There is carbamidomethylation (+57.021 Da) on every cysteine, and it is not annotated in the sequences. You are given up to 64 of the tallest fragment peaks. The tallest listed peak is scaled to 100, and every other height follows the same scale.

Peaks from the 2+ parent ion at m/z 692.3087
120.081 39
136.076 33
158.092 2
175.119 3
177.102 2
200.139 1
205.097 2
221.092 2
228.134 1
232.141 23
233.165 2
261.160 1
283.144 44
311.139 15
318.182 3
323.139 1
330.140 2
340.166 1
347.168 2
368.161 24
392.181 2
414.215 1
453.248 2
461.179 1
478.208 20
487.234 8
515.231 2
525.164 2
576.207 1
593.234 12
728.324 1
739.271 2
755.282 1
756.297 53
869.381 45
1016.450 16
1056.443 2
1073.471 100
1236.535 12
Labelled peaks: y1 +R (175.12), y2 +G (232.14), y3 +D (347.17), y4 +M (478.21), y5 +D (593.23), y6 +Y (756.30), y7 +I (869.38), y8 +F (1016.45), y9 +G (1073.47), y10 +Y (1236.54), b2 +FY (311.14), b3 +G (368.16), b4 +F (515.23), y1-17 (158.09), y3-17 (330.14), y4-17 (461.18), y5-17 (576.21), y6-17 (739.27), y9-17 (1056.44), a2 (283.14), a3 (340.17), a4 (487.23), GF-28 internal (177.10), GF internal (205.10), YG internal (221.09), FI-28 internal (233.17), FI internal (261.16), GFI internal (318.18), IYD internal (392.18), YDMD internal (525.16), immonium F (120.08), immonium Y (136.08)
Ranked matches: {"FYGFIYDMDGR": 0.99}
Modified residues: none
Formula: C65H86N14O18S
Monoisotopic mass: 1382.5965 Da
Precursor error: +4.6 ppm
Cleavages seen: 10 of 10
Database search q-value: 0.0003
Residues whose order the peaks leave open: none

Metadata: The proteins underwent trypsin digestion. Spectra from Orbitrap Exploris 480.